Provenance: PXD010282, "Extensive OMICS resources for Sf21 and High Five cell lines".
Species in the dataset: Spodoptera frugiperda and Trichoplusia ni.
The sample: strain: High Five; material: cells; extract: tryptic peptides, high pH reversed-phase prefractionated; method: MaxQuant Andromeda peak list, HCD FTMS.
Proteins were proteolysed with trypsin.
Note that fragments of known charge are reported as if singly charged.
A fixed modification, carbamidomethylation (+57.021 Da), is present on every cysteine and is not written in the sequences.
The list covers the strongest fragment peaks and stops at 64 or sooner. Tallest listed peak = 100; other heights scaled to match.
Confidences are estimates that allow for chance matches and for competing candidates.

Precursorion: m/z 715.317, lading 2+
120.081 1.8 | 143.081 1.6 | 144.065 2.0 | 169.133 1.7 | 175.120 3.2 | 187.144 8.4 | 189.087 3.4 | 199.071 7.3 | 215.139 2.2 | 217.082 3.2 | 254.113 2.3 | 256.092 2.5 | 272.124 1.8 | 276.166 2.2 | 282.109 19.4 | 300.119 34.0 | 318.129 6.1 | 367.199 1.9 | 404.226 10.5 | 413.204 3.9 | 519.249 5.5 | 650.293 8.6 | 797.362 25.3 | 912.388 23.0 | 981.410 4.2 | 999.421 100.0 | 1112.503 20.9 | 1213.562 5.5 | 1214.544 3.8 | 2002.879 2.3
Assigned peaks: 175.120 y1+ +R, 276.166 y2+ +T, 404.226 y3+ +Q, 519.249 y4+ +D, 650.293 y5+ +M, 797.362 y6+ +F, 912.388 y7+ +D, 999.421 y8+ +S, 1112.503 y9+ +I, 1213.562 y10+ +T, 217.082 b2+ +DT, 318.129 b3+ +T, 981.410 y8-H2O+, 199.071 b2-H2O+, 300.119 b3-H2O+, 413.204 b4-H2O+, 189.087 a2+, 187.144 int(TI-CO), 215.139 int(TI), 120.081 Imm-F
Peptide matches:
1. DTTISDFMDQTR	99%
Modifications: none
Formula: C58H92N16O24S
Calculated monoisotopic mass: 1428.6191 Da
Explained intensity: 88%
Bond coverage: 10 of 11
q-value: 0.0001
From protein: E3 SUMO-protein ligase RanBP2-like (LOC113492734, A0A7E5VD10)
Position in protein: 845-856
Taxon: Trichoplusia ni
Residues the ladder does not order: D1-T2